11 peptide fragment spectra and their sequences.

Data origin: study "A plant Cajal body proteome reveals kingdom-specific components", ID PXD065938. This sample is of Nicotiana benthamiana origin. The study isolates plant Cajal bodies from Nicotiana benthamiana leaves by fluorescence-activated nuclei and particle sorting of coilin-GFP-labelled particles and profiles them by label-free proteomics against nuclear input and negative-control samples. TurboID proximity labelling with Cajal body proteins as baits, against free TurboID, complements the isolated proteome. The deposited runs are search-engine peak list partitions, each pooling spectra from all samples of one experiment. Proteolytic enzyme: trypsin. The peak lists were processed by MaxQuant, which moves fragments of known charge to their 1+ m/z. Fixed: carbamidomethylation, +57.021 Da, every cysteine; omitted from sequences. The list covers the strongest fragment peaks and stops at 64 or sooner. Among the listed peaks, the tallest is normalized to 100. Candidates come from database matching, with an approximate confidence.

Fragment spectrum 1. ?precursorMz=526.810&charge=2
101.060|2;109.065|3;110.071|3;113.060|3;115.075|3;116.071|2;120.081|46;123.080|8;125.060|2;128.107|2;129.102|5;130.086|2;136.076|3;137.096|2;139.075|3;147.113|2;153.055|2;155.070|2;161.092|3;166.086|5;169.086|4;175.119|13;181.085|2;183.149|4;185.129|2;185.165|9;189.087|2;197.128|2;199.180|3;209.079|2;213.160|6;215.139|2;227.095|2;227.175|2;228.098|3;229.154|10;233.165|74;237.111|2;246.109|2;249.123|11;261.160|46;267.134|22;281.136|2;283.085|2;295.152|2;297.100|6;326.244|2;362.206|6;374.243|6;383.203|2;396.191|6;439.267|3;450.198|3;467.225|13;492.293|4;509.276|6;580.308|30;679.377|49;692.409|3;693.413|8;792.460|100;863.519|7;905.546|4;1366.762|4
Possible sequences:
#1 FIIVLYER (0.99)
Formula: C52H81N11O12 | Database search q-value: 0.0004 | Order not shown by the fragments: Y6-E7
Assigned peaks:
120.081 immonium F
136.076 immonium Y
175.119 y1
185.165 internal IV-CO
199.180 internal II-CO
213.160 internal IV
227.175 internal II
233.165 a2
261.160 b2
326.244 internal IIV
374.243 b3
450.198 y3-NH3
467.225 y3
580.308 y4
679.377 y5
792.460 y6
905.546 y7

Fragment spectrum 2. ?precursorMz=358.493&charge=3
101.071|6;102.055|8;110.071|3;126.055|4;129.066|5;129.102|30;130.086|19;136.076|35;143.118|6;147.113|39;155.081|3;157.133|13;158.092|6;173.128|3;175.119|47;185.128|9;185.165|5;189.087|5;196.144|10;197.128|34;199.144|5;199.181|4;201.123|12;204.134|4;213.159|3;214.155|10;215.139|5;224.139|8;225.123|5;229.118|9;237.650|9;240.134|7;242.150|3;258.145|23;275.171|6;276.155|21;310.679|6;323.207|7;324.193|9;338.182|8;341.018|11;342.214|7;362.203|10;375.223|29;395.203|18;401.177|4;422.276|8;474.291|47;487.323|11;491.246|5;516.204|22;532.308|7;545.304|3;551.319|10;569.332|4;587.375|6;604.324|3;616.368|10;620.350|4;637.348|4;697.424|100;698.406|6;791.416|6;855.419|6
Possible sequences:
#1 DREDYGYR (0.95)
Formula: C45H64N14O17 | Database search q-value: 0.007 | Order not shown by the fragments: D1-E3
Assigned peaks:
102.055 immonium E
136.076 immonium Y
158.092 y1-NH3
175.119 y1
338.182 y2
395.203 y3
401.177 b3
516.204 b4

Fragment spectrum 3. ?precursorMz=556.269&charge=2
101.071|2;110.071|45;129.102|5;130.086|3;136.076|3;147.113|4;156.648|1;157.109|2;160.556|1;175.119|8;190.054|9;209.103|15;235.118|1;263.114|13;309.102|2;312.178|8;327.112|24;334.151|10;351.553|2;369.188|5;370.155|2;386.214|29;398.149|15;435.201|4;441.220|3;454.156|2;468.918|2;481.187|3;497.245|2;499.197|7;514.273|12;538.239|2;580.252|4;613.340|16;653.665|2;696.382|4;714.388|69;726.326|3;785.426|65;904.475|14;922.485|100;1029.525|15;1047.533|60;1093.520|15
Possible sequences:
#1 [Acetyl]-M[Oxidation]HATVQPGGR (0.99)
Formula: C45H74N16O15S | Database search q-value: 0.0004 | Order not shown by the fragments: P7-G9
Assigned peaks:
101.071 immonium Q
110.071 immonium H
157.109 y1-H2O
175.119 y1
190.054 b1
209.103 internal HA
263.114 b2-CH4SO
309.102 b2-H2O
327.112 b2
334.151 b3-CH4SO
369.188 y4-NH3
370.155 a3
386.214 y4
398.149 b3
435.201 b4-CH4SO
481.187 b4-H2O
497.245 y5-NH3
499.197 b4
514.273 y5
580.252 b5-H2O
613.340 y6
696.382 y7-H2O
714.388 y7
726.326 b6
785.426 y8
904.475 y9-H2O
922.485 y9

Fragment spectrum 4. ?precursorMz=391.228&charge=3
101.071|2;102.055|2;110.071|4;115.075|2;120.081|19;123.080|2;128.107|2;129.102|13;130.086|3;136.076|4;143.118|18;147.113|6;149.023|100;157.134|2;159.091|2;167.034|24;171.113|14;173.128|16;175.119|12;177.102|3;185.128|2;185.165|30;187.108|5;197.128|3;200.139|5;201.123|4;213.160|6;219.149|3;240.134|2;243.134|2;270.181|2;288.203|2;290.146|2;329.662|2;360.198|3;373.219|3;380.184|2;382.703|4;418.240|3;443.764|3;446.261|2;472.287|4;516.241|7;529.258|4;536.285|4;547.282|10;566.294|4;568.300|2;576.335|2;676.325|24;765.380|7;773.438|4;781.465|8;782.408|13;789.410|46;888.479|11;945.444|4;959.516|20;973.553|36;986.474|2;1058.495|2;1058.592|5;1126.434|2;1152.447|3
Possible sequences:
#1 LVAVIEEKDR (0.99)
Formula: C51H90N14O17 | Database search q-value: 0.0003 | Order not shown by the fragments: none
Assigned peaks:
102.055 immonium E
175.119 y1
185.165 a2
213.160 b2
270.181 internal VAV
290.146 y2
329.662 y5-H2O++
418.240 y3
547.282 y4
676.325 y5
789.410 y6
888.479 y7
959.516 y8
1058.592 y9

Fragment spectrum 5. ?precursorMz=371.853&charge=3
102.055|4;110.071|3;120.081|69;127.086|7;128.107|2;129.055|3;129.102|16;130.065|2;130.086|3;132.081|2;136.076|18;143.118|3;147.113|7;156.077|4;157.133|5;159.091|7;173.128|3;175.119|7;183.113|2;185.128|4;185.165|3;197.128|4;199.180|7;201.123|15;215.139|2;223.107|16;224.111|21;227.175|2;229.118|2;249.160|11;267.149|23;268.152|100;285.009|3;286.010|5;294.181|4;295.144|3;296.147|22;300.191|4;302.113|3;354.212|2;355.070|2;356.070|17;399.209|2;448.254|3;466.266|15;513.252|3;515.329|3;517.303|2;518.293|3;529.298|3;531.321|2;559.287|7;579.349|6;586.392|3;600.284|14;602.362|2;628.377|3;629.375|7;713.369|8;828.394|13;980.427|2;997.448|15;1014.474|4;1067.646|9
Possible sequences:
#1 VWDLSNHSR (0.90)
Formula: C48H72N16O15 | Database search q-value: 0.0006 | Order not shown by the fragments: H7-S8
Assigned peaks:
110.071 immonium H
159.091 immonium W
175.119 y1
399.209 y3
513.252 y4
600.284 y5
713.369 y6
828.394 y7
997.448 y8-NH3
1014.474 y8

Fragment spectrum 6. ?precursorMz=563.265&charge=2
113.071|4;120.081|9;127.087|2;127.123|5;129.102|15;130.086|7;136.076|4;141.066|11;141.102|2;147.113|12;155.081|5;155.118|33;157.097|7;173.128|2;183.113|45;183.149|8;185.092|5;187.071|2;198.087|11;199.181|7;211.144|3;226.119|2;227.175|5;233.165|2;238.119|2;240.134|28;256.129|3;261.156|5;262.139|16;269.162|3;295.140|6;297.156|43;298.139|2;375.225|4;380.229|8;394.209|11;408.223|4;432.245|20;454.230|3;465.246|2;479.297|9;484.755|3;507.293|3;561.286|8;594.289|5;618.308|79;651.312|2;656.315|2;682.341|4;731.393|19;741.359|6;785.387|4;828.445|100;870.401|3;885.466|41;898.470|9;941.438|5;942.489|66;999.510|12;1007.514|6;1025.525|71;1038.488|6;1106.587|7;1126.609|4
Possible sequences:
#1 SPAEFFADNK (0.90)
Formula: C51H72N12O17 | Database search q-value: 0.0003 | Order not shown by the fragments: F6-D8
Assigned peaks:
120.081 immonium F
129.102 y1-H2O
130.086 y1-NH3
147.113 y1
157.097 a2
185.092 b2
238.119 b3-H2O
256.129 b3
261.156 y2
594.289 y5
741.359 y6
870.401 y7
941.438 y8
1038.488 y9

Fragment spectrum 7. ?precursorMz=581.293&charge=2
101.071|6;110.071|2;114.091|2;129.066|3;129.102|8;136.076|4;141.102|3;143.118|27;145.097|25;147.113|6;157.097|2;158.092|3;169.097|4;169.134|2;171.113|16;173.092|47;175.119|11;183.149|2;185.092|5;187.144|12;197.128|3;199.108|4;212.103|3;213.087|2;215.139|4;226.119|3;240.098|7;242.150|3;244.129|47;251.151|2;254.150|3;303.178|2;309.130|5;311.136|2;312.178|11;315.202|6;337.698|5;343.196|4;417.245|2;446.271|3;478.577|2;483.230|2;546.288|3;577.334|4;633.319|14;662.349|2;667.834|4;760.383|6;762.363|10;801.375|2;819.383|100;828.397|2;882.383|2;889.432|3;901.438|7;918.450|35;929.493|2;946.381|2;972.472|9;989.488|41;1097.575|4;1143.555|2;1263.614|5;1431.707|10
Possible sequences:
#1 TAAVGESEIER (0.99)
Formula: C47H80N14O20 | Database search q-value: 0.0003 | Order not shown by the fragments: T1-A2, I9-E10
Assigned peaks:
129.102 internal VG-CO
143.118 internal AV-CO
145.097 a2
157.097 internal VG
158.092 y1-NH3
171.113 internal AV
173.092 b2
175.119 y1
226.119 b3-H2O
242.150 internal AAV
244.129 b3
315.202 a4
343.196 b4
417.245 y3
546.288 y4
633.319 y5
762.363 y6
801.375 y7-H2O
819.383 y7
918.450 y8
989.488 y9

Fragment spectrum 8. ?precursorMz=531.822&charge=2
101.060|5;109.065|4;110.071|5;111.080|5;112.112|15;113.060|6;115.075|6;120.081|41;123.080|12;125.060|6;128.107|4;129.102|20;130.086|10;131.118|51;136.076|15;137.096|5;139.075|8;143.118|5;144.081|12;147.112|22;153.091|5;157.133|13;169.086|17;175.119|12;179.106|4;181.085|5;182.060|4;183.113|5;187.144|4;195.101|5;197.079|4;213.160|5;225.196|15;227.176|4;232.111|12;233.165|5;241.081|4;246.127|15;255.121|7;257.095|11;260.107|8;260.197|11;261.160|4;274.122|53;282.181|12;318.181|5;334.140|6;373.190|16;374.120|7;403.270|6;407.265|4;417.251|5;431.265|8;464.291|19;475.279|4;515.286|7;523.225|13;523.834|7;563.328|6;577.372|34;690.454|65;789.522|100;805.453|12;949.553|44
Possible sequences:
#1 LCVILGFLK (0.99)
Formula: C51H87N11O11S | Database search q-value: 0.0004 | Order not shown by the fragments: none
Assigned peaks:
120.081 immonium F
129.102 y1-H2O
130.086 y1-NH3
147.112 y1
213.160 internal VI
227.176 internal IL
232.111 internal CV-CO
233.165 internal FL-CO
246.127 a2
260.107 internal CV
260.197 y2
261.160 internal FL
274.122 b2
318.181 internal LGF
373.190 b3
407.265 y3
431.265 internal ILGF
464.291 y4
475.279 y8++
577.372 y5
690.454 y6
789.522 y7
949.553 y8

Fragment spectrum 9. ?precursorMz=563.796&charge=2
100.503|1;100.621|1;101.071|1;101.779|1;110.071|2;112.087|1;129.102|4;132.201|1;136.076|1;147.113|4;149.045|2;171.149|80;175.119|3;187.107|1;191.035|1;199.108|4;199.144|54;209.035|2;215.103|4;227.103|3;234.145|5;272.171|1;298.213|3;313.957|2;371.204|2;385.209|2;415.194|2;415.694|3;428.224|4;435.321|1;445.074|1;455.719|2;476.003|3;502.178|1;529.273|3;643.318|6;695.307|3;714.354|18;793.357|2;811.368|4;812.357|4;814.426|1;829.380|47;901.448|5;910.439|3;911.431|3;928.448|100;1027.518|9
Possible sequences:
#1 VVVDANTGHSK (0.99)
Formula: C47H79N15O17 | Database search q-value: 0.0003 | Order not shown by the fragments: none
Assigned peaks:
110.071 immonium H
129.102 y1-H2O
147.113 y1
171.149 a2
187.107 internal VD-CO
199.144 b2
215.103 internal VD
234.145 y2
298.213 b3
371.204 y3
385.209 internal VVDA
415.194 y8++
428.224 y4
455.719 y9-H2O++
529.273 y5
643.318 y6
714.354 y7
811.368 y8-H2O
812.357 y8-NH3
829.380 y8
910.439 y9-H2O
928.448 y9
1027.518 y10

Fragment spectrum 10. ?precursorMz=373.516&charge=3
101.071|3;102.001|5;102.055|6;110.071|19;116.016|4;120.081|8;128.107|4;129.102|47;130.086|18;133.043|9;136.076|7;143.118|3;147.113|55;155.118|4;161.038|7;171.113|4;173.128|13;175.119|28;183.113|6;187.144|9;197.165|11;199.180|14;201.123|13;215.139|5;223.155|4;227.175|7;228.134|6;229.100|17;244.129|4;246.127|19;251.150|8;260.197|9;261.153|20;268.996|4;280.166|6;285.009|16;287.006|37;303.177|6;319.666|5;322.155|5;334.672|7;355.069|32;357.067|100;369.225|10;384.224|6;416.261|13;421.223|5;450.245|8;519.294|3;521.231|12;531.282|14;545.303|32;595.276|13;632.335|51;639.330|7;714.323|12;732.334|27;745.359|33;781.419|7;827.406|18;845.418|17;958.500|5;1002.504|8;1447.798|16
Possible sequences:
#1 CILHTEM[Oxidation]AK (0.99)
Formula: C46H79N13O15S2 | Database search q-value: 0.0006 | Order not shown by the fragments: T5-A8
Assigned peaks:
102.055 immonium E
110.071 immonium H
129.102 y1-H2O
130.086 y1-NH3
133.043 a1
147.113 y1
201.123 y2-NH3
246.127 a2
595.276 y5
714.323 y6-H2O
732.334 y6
781.419 y7-CH4SO
827.406 y7-H2O
845.418 y7
958.500 y8

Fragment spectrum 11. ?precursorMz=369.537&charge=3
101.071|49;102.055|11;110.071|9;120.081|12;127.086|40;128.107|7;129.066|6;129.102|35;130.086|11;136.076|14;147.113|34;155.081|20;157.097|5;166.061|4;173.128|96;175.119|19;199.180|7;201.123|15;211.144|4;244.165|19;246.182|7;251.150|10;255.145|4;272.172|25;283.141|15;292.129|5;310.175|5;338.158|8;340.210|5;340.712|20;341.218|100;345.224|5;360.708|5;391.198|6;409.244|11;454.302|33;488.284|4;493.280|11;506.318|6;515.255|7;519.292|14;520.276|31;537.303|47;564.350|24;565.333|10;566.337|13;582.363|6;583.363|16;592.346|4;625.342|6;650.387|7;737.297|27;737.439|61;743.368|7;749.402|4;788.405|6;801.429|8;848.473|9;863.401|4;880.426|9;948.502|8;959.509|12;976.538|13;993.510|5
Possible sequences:
#1 LIHEVNEPR (0.90)
Formula: C48H79N15O15 | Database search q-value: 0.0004 | Order not shown by the fragments: N6-E7
Assigned peaks:
102.055 immonium E
110.071 immonium H
175.119 y1
199.180 a2
255.145 y2-NH3
272.172 y2
493.280 b4
515.255 y4
564.350 a5
592.346 b5
743.368 y6
863.401 y7-NH3
880.426 y7
993.510 y8